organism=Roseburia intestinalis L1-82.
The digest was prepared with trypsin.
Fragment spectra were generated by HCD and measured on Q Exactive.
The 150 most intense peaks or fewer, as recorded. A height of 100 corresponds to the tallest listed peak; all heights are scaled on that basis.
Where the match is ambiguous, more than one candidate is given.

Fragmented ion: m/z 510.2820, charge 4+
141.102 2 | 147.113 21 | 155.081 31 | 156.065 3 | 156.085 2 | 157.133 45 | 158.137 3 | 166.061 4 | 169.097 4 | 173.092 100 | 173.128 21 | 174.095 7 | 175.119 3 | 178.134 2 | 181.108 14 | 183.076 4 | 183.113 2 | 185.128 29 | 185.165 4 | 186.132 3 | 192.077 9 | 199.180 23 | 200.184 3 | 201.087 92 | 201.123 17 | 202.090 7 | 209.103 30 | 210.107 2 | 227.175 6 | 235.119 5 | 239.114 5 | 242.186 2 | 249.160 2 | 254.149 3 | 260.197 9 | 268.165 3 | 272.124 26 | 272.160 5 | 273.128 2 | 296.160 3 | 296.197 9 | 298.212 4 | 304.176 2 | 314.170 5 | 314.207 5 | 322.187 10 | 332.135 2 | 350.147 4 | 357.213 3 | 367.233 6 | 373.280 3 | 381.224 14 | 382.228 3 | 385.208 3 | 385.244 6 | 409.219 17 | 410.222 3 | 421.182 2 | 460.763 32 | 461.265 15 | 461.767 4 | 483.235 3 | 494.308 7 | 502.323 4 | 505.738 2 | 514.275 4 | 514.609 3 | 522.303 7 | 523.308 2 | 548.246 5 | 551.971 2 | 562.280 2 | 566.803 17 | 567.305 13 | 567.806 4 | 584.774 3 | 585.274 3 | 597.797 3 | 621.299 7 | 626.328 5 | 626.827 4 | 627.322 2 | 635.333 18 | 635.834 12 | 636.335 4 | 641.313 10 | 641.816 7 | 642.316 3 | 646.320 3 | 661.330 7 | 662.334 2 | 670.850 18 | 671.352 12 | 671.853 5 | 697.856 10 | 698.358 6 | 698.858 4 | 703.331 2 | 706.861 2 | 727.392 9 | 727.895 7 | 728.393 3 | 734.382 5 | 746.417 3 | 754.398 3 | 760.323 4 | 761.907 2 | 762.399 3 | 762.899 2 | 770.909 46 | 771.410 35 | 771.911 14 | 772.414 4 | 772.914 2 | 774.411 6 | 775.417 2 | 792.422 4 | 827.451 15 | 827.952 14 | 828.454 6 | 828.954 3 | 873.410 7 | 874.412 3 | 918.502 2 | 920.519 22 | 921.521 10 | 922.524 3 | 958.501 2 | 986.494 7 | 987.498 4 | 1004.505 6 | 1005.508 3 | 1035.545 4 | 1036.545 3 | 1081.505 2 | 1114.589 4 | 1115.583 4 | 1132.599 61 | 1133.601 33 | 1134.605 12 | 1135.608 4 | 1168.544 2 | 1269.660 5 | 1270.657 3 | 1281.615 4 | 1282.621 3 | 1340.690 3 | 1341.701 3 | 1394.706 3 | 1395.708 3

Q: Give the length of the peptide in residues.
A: 18 residues in total.

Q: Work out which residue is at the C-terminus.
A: K, that is, lysine.

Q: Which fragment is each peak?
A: [(147.113, "y1 +K"), (260.197, "y2 +I"), (373.280, "y3 +L"), (502.323, "y4 +E"), (920.519, "y7 +FRD"), (460.763, "y7++"), (1035.545, "y8 +D"), (1132.599, "y9 +P"), (566.803, "y9++"), (1269.660, "y10 +H"), (635.333, "y10++"), (1340.690, "y11 +A"), (670.850, "y11++"), (727.392, "y12++ +I"), (770.909, "y13++ +S"), (514.275, "y13+++"), (827.451, "y14++ +I"), (551.971, "y14+++"), (201.087, "b2 +AE"), (272.124, "b3 +A"), (385.208, "b4 +L"), (242.186, "y2-H2O"), (1114.589, "y9-H2O"), (626.328, "y10-H2O++"), (761.907, "y13-H2O++"), (762.399, "y13-NH3++"), (183.076, "b2-H2O"), (173.092, "a2"), (357.213, "a4"), (157.133, "internal AL-CO"), (173.128, "internal IS-CO"), (181.108, "internal AH-CO"), (183.113, "internal IS-H2O"), (185.128, "internal AL"), (199.180, "internal LI-CO"), (201.123, "internal IS"), (209.103, "internal AH"), (227.175, "internal LI"), (235.119, "internal HP"), (254.149, "internal SIA-H2O"), (272.160, "internal SIA"), (296.160, "internal EAL-H2O"), (296.197, "internal LIS-H2O"), (298.212, "internal ALI"), (304.176, "internal FR"), (314.170, "internal EAL"), (314.207, "internal LIS"), (322.187, "internal IAH"), (350.147, "internal HPD"), (385.244, "internal ALIS"), (409.219, "internal SIAH"), (421.182, "internal AHPD"), (548.246, "internal FRDE"), (760.323, "internal PDFRDE"), (158.137, "internal AL-CO isotope"), (174.095, "a2 isotope"), (186.132, "internal AL isotope"), (200.184, "internal LI-CO isotope"), (202.090, "b2 isotope"), (210.107, "internal AH isotope"), (273.128, "b3 isotope"), (410.222, "internal SIAH isotope"), (461.265, "y7++ isotope"), (461.767, "y7++ 2nd isotope"), (514.609, "y13+++ isotope"), (567.305, "y9++ isotope"), (567.806, "y9++ 2nd isotope"), (626.827, "y10-H2O++ isotope"), (635.834, "y10++ isotope"), (636.335, "y10++ 2nd isotope"), (671.352, "y11++ isotope"), (671.853, "y11++ 2nd isotope"), (727.895, "y12++ isotope"), (728.393, "y12++ 2nd isotope"), (762.899, "y13-NH3++ isotope"), (771.410, "y13++ isotope"), (771.911, "y13++ 2nd isotope"), (772.414, "y13++ 3rd isotope"), (827.952, "y14++ isotope"), (828.454, "y14++ 2nd isotope"), (828.954, "y14++ 3rd isotope"), (921.521, "y7 isotope"), (922.524, "y7 2nd isotope"), (1036.545, "y8 isotope"), (1133.601, "y9 isotope"), (1134.605, "y9 2nd isotope"), (1135.608, "y9 3rd isotope"), (1270.657, "y10 isotope"), (1341.701, "y11 isotope")]

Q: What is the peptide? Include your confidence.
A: AEALISIAHPDFRDELIK - 99%